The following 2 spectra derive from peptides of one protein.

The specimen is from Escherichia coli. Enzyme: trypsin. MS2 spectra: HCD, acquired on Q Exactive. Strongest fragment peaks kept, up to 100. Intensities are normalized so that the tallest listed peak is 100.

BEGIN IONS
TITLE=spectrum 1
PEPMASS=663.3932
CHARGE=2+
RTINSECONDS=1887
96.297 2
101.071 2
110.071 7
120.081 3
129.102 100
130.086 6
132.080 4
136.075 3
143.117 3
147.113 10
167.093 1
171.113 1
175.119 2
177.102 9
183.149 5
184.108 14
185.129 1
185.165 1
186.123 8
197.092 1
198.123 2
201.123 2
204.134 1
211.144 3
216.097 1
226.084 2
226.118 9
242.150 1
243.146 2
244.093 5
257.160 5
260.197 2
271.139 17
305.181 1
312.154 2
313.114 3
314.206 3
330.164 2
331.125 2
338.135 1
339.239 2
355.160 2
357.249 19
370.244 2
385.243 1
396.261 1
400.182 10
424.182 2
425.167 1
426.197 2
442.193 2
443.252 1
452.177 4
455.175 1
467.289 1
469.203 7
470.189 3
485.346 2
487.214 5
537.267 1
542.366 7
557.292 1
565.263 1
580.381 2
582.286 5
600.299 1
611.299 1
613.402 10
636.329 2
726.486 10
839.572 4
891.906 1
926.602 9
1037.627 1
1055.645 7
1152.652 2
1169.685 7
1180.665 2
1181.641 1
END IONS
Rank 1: [Carbamidomethyl]-VNESLLAGKPIK 90%
Fragment matches: 129.102 [a1]; 357.249 [y3]; 271.139 [b2]; 726.486 [y7]; 147.113 [y1]; 613.402 [y6]; 400.182 [b3]; 926.602 [y9]; 186.123 [int GK]; 469.203 [b4-H2O]; 542.366 [y5]; 1055.645 [y10]; 1169.685 [y11]; 130.086 [y1-NH3]; 257.160 [int AGK]; 582.286 [b5-H2O]; 183.149 [int PI-CO]; 487.214 [b4]; 244.093 [int NE]; 839.572 [y8]; 211.144 [int PI]; 313.114 [int NES-H2O]; 314.206 [int SLL]; 470.189 [b4-NH3]; 370.244 [int LAGK]; 201.123 [int SL]; 485.346 [y4]; 260.197 [y2]; 339.239 [y3-H2O]; 312.154 [int ESL-H2O]; 226.084 [int NE-H2O]; 331.125 [int NES]; 330.164 [int ESL]; 1152.652 [y11-NH3]; 243.146 [a2]; 216.097 [int NE-CO]; 1037.627 [y10-H2O]; 385.243 [int SLLA]; 242.150 [int LAG]; 185.129 [int LA]; 600.299 [b5]; 443.252 [int ESLL]; 396.261 [int GKPI]

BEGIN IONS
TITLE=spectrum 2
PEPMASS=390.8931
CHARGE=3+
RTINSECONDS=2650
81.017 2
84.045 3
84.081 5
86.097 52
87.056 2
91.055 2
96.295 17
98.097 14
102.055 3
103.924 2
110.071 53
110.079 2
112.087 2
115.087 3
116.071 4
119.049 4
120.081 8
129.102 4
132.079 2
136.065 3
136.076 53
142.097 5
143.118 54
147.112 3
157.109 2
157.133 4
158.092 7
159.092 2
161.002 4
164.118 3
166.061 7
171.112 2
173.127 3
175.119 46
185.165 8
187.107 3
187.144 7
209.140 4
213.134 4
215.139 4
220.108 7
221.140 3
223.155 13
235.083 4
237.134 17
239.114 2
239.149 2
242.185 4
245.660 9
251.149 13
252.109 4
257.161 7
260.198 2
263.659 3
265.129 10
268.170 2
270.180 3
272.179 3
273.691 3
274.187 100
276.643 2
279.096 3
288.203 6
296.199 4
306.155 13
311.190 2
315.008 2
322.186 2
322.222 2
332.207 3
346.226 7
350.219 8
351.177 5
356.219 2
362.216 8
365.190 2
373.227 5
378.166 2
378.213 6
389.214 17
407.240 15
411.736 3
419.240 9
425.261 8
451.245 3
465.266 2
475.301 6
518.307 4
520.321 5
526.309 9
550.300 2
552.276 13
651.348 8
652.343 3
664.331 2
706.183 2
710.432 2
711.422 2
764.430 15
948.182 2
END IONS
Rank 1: [Carbamidomethyl]-LVHLVYDVR 85%
Fragment matches: 274.187 [y2]; 143.118 [a1]; 110.071 [imm(H)]; 136.076 [imm(Y)]; 86.097 [imm(L/I)]; 175.119 [y1]; 389.214 [y3]; 237.134 [int VH]; 407.240 [b3]; 764.430 [y6]; 223.155 [int HL-CO]; 251.149 [int HL]; 552.276 [y4]; 651.348 [y5]; 350.219 [int VHL]; 257.161 [y2-NH3]; 158.092 [y1-NH3]; 520.321 [b4]; 209.140 [int VH-CO]; 242.185 [a2]; 279.096 [int YD]; 270.180 [b2]; 451.245 [y7 2+]; 378.166 [int VYD]; 276.643 [y4 2+]; 157.109 [y1-H2O]; 112.087 [imm(R-NH3)]; 171.112 [b1]

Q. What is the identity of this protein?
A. Erythronate-4-phosphate dehydrogenase (pdxB, Q8XCR0).

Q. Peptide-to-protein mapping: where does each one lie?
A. VNESLLAGKPIK (49-60), LVHLVYDVR (312-320).

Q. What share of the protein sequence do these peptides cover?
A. That is 21 of 378 residues, so 6%.